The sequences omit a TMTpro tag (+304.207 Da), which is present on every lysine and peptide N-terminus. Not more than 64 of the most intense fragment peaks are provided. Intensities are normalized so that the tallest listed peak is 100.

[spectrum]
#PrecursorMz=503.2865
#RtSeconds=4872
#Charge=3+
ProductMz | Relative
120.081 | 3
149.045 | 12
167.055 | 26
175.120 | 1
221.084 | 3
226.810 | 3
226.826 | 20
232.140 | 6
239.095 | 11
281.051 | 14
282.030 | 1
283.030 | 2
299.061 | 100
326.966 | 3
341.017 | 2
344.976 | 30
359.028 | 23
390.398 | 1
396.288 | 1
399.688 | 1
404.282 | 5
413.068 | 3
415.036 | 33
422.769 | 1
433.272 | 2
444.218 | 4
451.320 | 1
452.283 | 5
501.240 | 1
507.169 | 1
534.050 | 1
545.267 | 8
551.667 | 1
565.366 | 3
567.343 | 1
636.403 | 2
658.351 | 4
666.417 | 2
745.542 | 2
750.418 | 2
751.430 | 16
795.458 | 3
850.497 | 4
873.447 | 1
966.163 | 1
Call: FLADVITPDGR
Conf.: 90%
Elemental formula: C62[13C]7H111N15[15N]2O20
Theoretical neutral mass: 1506.8367 Da
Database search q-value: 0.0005
Residues the ladder does not order: P8-D9
Explained peaks:
* 120.081 = F immonium
* 175.120 = y1
* 232.140 = y2
* 444.218 = y4
* 452.283 = b1
* 545.267 = y5
* 565.366 = b2
* 636.403 = b3
* 658.351 = y6
* 751.430 = b4
* 850.497 = b5

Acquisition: Proteolytic enzyme: trypsin. The instrument was Orbitrap Fusion Lumos.